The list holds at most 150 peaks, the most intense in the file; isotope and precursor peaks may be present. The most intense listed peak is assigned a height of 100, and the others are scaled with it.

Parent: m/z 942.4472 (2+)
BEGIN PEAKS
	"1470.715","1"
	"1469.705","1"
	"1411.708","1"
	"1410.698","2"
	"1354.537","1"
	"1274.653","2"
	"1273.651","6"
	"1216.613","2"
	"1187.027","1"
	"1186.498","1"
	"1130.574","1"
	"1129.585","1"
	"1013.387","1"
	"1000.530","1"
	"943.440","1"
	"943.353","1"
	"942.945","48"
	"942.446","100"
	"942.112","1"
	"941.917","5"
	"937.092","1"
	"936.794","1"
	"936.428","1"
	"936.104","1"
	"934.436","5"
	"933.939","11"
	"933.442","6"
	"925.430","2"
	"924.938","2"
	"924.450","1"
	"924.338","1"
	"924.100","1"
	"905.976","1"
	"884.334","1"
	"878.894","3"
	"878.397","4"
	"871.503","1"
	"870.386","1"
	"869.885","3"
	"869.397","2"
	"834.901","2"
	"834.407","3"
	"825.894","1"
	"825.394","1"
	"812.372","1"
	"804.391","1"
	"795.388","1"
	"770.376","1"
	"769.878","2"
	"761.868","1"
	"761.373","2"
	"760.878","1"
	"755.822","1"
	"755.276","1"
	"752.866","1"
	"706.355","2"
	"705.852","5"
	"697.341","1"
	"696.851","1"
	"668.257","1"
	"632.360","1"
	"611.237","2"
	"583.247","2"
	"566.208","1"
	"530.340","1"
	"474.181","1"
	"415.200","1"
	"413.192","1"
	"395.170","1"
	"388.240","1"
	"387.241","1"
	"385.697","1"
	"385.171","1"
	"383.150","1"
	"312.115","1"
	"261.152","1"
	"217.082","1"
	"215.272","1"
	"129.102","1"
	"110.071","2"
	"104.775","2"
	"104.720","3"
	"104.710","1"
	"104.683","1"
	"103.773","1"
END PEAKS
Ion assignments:
immonium H	110.071
y1-H2O	129.102
b2	217.082
y2	261.152
b4	474.181
y4	530.340
a5	583.247
b5	611.237
b6	668.257
y13-H2O^2	696.851
y13-NH3^2	697.341
y13^2	705.852
y13^2 13C	706.355
b7	755.276
b14^2	755.822
y14-H2O^2	760.878
y14-NH3^2	761.373
y14-NH3^2 13C	761.868
y14^2	769.878
y14^2 13C	770.376
b15^2	812.372
y15-H2O^2	825.394
y15-NH3^2	825.894
y15^2	834.407
b16^2	869.397
y8	871.503
b8	884.334
prec-H2O^2	933.442
prec-NH3^2	933.939
prec-NH3^2 13C	934.436
y9	1000.530
b9	1013.387
y10	1129.585
y11	1216.613
y12	1273.651
y12 13C	1274.653
b13	1354.537
y13	1410.698
y13 13C	1411.708
Proposed peptide: SEEQHGSEENGGIRINK
Chance of being right: 99%
Modifications: none; Formula: C75H122N26O31; Precursor error: +1.5 ppm; Observed mass: 1882.880 Da

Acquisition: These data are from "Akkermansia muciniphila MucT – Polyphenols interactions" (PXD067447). The sample was obtained from Akkermansia muciniphila ATCC BAA-835. Experimental condition: strain: MucT (ATCC BAA-835); material: cells; medium: basal medium; treatment: vehicle control; time: 21 h. The proteins had been digested by trypsin. Fragmentation: HCD; instrument: Orbitrap Exploris 480.